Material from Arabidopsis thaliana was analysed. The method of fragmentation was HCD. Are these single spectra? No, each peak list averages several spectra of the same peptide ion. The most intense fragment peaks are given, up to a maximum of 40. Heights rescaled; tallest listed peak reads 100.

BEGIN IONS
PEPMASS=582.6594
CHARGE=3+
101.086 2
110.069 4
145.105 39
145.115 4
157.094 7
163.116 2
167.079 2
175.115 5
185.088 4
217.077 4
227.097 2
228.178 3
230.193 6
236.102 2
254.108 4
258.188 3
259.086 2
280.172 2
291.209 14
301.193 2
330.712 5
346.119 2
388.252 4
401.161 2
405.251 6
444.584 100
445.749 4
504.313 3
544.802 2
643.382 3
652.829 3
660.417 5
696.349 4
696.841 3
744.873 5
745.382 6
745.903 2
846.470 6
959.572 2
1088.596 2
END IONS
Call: (itraq4)-IPSSEEIADRVNK(itraq4)
How sure: very strong
Next best: none close
Chemical formula: C69[13C]6H128N20[15N]2O25 | Calculated mass: 1744.9563 Da | Backbone bonds with an ion: 10 of 12 | Protein match: 5-methyltetrahydropteroyltriglutamate--homocysteine methyltransferase 1 (MS1, O50008) | Residues: 705-717 | Species: Arabidopsis thaliana
Fragment matches: 145.105 -> tag ion | 230.193 -> a1 | 258.188 -> b1 | 291.209 -> y1 | 330.712 -> y4(2+) | 346.119 -> int. SEE | 401.161 -> int. PSSE | 405.251 -> y2 | 504.313 -> y3 | 544.802 -> y8(2+) | 643.382 -> y4-NH3 | 652.829 -> y10(2+) | 660.417 -> y4 | 696.349 -> y11(2+) | 696.841 -> y11(2+)+i | 744.873 -> y12(2+) | 745.382 -> y12(2+)+i | 846.470 -> y6 | 959.572 -> y7 | 1088.596 -> y8